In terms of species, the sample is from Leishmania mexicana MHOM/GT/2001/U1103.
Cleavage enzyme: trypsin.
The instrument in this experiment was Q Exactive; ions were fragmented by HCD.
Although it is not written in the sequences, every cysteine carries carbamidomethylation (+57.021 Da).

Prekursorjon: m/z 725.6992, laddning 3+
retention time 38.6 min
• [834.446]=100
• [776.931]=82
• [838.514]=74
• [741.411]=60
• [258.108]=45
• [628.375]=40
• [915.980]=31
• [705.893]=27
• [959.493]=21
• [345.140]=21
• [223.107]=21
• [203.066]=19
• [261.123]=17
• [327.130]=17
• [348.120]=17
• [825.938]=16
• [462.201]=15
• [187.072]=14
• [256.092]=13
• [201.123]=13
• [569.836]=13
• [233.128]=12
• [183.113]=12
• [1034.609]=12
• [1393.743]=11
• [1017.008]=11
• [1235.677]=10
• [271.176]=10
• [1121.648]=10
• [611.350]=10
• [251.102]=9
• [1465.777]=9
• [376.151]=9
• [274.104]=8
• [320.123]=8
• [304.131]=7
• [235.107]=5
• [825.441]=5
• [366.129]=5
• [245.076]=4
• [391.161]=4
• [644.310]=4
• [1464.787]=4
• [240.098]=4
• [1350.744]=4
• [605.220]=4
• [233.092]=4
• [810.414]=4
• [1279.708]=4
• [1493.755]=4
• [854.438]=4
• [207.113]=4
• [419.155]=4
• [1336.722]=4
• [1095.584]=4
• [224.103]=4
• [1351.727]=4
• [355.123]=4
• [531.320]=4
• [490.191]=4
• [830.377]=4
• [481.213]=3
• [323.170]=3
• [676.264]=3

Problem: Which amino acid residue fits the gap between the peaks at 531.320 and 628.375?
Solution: The gap equals 97.055 and corresponds to proline (P), which has a residue mass of 97.053.

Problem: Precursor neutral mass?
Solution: 2174.076 Da, where the mass equals 3 times (m/z − 1.00728).

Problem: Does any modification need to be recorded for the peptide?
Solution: Yes. Modification(s): deamidation on N6.

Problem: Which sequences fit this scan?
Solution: AADSYN[+0.9840]AAGTNSGRPLPGSVLR
P(correct): 99%
Also possible: none in contention

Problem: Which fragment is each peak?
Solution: 531.320 [y5], 628.375 [y6], 838.514 [y8], 569.836 [y11++], 705.893 [y14++], 741.411 [y15++], 776.931 [y16++], 834.446 [y17++], 915.980 [y18++], 959.493 [y19++], 1017.008 [y20++], 258.108 [b3], 345.140 [b4], 271.176 [y2-NH3], 611.350 [y6-NH3], 1034.609 [y10-NH3], 1121.648 [y11-NH3], 1235.677 [y12-NH3], 1336.722 [y13-NH3], 1393.743 [y14-NH3], 1464.787 [y15-NH3], 825.441 [y17-H2O++], 825.938 [y17-NH3++], 240.098 [b3-H2O], 327.130 [b4-H2O], 490.191 [b5-H2O], 605.220 [b6-H2O], 676.264 [b7-H2O], 187.072 [internal AD], 203.066 [internal DS], 223.107 [internal SY-CO], 233.092 [internal SY-H2O], 251.102 [internal SY], 256.092 [internal ADS-H2O], 274.104 [internal ADS], 348.120 [internal DSY-H2O], 366.129 [internal DSY]